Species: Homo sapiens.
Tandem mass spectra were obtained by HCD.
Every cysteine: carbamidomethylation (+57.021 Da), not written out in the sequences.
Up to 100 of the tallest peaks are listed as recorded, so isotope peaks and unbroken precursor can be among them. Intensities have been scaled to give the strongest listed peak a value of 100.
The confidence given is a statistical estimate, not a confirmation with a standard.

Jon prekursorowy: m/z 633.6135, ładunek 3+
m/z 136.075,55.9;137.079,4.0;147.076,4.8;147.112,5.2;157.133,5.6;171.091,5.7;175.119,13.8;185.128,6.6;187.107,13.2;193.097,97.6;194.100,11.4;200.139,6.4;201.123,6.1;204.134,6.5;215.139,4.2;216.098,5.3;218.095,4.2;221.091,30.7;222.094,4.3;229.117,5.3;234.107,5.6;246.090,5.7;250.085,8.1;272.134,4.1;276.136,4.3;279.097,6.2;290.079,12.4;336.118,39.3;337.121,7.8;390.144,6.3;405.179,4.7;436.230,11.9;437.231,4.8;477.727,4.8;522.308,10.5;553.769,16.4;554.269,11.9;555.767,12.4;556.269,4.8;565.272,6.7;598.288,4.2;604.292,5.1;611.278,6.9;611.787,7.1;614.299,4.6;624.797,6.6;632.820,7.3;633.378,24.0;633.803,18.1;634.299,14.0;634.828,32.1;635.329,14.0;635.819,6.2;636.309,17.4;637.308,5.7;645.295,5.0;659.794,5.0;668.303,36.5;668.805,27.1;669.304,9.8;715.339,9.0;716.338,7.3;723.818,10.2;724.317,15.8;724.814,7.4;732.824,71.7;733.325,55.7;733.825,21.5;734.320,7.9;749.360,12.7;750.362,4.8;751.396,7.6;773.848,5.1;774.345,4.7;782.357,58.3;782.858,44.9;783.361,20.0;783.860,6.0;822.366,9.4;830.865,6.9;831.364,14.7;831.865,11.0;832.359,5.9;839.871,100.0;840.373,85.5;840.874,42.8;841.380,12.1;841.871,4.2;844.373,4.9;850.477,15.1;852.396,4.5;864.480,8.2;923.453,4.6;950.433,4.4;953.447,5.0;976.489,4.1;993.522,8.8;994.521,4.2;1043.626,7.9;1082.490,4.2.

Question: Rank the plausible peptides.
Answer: GYDVENDRQGEAEFNR
Confidence: near certain, 99%

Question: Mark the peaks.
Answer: 136.075 [immonium Y], 137.079 [immonium Y iso1], 175.119 [y1], 193.097 [a2], 194.100 [a2 iso1], 201.123 [internal VE-28], 221.091 [b2], 222.094 [b2 iso1], 229.117 [internal VE], 272.134 [y2-17], 279.097 [internal YD], 336.118 [b3], 337.121 [b3 iso1], 436.230 [y3], 437.231 [y3 iso1], 553.769 [y9^2+], 554.269 [y9^2+ iso1], 565.272 [y4], 611.278 [y10^2+], 636.309 [y5], 637.308 [y5 iso1], 659.794 [y11-17^2+], 668.303 [y11^2+], 668.805 [y11^2+ iso1], 669.304 [y11^2+ iso2], 723.818 [y12-18^2+], 724.317 [y12-17^2+], 724.814 [y12-17^2+ iso1], 732.824 [y12^2+], 733.325 [y12^2+ iso1], 733.825 [y12^2+ iso2], 773.848 [y13-17^2+], 774.345 [y13-17^2+ iso1], 782.357 [y13^2+], 782.858 [y13^2+ iso1], 783.361 [y13^2+ iso2], 783.860 [y13^2+ iso3], 822.366 [y7], 830.865 [y14-18^2+], 831.364 [y14-17^2+], 831.865 [y14-17^2+ iso1], 832.359 [y14-17^2+ iso2], 839.871 [y14^2+], 840.373 [y14^2+ iso1], 840.874 [y14^2+ iso2], 841.380 [y14^2+ iso3], 950.433 [y8]

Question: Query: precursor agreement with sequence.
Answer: Theoretical m/z 633.6136; mass error -0.2 ppm.